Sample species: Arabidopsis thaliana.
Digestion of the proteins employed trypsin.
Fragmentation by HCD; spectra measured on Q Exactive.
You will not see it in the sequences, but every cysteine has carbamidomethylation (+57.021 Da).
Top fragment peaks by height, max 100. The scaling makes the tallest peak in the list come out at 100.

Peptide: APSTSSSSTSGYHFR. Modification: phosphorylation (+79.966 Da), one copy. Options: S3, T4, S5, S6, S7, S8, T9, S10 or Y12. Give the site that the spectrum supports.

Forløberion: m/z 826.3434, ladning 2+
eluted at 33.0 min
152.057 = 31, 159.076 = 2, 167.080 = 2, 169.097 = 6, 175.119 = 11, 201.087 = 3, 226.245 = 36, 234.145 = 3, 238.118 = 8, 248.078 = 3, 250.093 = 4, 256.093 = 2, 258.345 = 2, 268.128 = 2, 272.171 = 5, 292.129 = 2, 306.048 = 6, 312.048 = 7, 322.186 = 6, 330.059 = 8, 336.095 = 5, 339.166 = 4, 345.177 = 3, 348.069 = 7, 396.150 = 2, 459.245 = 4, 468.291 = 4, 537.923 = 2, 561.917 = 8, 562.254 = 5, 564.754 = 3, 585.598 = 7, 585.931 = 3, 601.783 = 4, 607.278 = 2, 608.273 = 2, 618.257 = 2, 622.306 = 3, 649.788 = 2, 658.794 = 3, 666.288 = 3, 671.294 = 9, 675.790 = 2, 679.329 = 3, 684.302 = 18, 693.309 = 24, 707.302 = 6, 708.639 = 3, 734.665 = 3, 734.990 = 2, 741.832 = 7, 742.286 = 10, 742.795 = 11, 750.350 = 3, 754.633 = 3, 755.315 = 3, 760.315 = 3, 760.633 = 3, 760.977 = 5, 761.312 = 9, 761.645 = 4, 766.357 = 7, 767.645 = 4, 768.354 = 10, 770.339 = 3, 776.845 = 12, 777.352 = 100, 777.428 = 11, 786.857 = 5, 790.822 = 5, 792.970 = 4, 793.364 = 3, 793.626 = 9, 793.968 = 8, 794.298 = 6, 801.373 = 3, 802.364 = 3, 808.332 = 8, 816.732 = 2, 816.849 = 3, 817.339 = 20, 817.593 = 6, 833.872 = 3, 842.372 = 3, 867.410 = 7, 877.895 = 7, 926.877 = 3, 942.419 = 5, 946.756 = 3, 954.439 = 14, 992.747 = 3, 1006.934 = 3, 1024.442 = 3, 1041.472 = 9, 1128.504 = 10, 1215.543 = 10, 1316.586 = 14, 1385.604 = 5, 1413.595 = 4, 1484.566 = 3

The modification sits at S3, so the peptide is APS[Phospho]TSSSSTSGYHFR. It is S3, and not T4, that fits b3 at 336.095, y12^2 at 658.794 and y12 at 1316.586. A modification at S3 accounts for b3 at 336.095, y11 at 1215.543 and y12 at 1316.586, whereas one at S5 does not. The ion evidence from y10 at 1128.504, y11 at 1215.543 and y12 at 1316.586 matches a modified S3 and not a modification on S6.

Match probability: 99%
Peak annotations:
169.10	b2
175.12	y1
238.12	b3-98
322.19	y2
336.10	b3
339.17	b4-98
459.25	y3
564.75	y10^2
608.27	y11^2
622.31	y4
649.79	y12-18^2
658.79	y12^2
679.33	y5
693.31	y13-98^2
741.83	y14-98^2
742.29	y13^2
766.36	y6
777.35	p-98^2
790.82	y14^2
817.34	p-18^2
867.41	y7
954.44	y8
1024.44	y9-17
1041.47	y9
1128.50	y10
1215.54	y11
1316.59	y12
1385.60	y13-98